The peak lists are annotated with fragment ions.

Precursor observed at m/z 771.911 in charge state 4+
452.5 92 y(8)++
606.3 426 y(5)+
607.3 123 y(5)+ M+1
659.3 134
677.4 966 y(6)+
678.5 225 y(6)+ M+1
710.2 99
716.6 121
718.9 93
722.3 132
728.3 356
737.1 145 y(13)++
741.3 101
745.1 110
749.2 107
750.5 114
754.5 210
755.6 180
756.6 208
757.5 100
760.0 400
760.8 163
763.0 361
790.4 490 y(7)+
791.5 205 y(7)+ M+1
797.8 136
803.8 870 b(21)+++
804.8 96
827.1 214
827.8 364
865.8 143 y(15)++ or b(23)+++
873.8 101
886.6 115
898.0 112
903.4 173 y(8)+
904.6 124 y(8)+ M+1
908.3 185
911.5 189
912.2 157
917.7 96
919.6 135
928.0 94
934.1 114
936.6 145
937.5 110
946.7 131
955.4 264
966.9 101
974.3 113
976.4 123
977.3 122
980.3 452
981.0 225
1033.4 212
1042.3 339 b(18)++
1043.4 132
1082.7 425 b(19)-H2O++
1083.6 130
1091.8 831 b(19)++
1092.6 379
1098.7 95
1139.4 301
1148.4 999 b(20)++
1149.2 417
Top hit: EGVLEELDTLKKEQEDLLVLLADQDTK
Estimated probability: 90%
Other possibilities: nothing close
PTMs: none | Formula: C134H226N32O50 | Calculated mass: 3083.6126 Da | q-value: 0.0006 | Observed mass: 3083.615 Da | Residues whose order the peaks leave open: E1-Q14, E15-L18, D23-K27

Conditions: Derived from Magallana gigas. Recorded for this sample: material: gill mitochondria; extract: phosphoprotein-enriched mitochondrial proteins. Digestion was done with trypsin. Expect fragment mass errors of up to 0.5 m/z.